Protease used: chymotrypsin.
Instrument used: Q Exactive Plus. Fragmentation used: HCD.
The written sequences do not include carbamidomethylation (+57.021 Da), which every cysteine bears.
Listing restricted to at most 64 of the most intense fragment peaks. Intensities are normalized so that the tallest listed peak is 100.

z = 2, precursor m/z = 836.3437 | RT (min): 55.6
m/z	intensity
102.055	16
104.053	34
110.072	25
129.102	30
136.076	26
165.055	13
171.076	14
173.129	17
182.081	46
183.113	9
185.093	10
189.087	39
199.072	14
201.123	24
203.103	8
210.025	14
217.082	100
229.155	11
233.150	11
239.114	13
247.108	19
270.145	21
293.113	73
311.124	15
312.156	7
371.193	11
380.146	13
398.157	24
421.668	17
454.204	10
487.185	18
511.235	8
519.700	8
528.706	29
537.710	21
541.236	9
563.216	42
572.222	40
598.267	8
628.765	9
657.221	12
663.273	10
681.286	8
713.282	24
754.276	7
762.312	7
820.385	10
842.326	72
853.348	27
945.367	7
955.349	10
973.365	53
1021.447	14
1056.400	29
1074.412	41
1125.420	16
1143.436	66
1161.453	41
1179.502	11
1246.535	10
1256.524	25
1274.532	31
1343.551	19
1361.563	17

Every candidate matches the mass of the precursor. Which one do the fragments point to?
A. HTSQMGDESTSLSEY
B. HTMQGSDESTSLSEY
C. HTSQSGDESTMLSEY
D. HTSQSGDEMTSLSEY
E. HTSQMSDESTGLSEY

(D)

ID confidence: fairly high, 90%
Close rivals: HTSQSDGEMTSLSEY [very low, 10%]
Matched peaks (first sequence):
E immonium 102.055
M immonium 104.053
H immonium 110.072
Y immonium 136.076
TS-18 internal 171.076
SL-28 internal 173.129
y1 182.081
SL-18 internal 183.113
TS internal 189.087
SE-18 internal 199.072
SL internal 201.123
SE internal 217.082
b2 239.114
y2-18 293.113
y2 311.124
y3-18 380.146
y3 398.157
b8(2+) 421.668
b4 454.204
b9(2+) 487.185
y4 511.235
b10-18(2+) 528.706
b10(2+) 537.710
b5 541.236
b11-18(2+) 572.222
b12-18(2+) 628.765
b13(2+) 681.286
b7 713.282
b8 842.326
a9 945.367
b9-18 955.349
b9 973.365
b10-18 1056.400
b10 1074.412
b11-18 1143.436
b11 1161.453
a12 1246.535
b12-18 1256.524
b12 1274.532
b13-18 1343.551
b13 1361.563
Looks chimeric with: VPHDGTMDPAGTCTTL (2+, m/z 836.87): y2 233.150, y8 820.385, b8 853.348, b10 1021.447, b12 1179.502